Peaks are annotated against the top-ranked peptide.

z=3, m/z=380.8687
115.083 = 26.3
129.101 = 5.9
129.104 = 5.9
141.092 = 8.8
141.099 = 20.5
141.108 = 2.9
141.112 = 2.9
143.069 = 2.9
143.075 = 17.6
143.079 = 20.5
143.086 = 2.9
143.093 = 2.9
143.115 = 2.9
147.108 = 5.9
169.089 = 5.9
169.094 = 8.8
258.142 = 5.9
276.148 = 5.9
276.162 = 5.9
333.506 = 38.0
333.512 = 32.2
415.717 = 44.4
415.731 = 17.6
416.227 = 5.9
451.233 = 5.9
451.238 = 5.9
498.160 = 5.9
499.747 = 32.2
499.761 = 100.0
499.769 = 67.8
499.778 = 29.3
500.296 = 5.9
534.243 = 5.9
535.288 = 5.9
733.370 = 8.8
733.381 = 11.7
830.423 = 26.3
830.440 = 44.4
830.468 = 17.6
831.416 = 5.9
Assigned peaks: 534.243: y4, 733.370: y6, 830.423: y7, 415.717: y7++, 451.233: y8++, 499.761: y9++, 333.512: y9+++, 535.288: y10++, 143.079: b2, 129.101: y1-H2O, 258.142: y2-H2O
Ranking:
- AAPAPAKEEEK (confidence 0.99)
Modifications: none | Chemical formula: C49H81N13O18 | Intensity explained: 39% | Bond coverage: 6 of 10 | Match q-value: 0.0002 | Protein: Uncharacterized protein (CHLRE_11g478800v5, A0A2K3D8I4) | Protein's organism: Chlamydomonas reinhardtii | Neutral mass: 1139.584 Da | Order taken from the database: A6-K7, E8-K11

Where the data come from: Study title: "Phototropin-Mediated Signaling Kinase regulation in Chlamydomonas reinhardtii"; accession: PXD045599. The sample comes from Chlamydomonas reinhardtii. Protease for the digest: trypsin. Instrument used: TripleTOF 5600.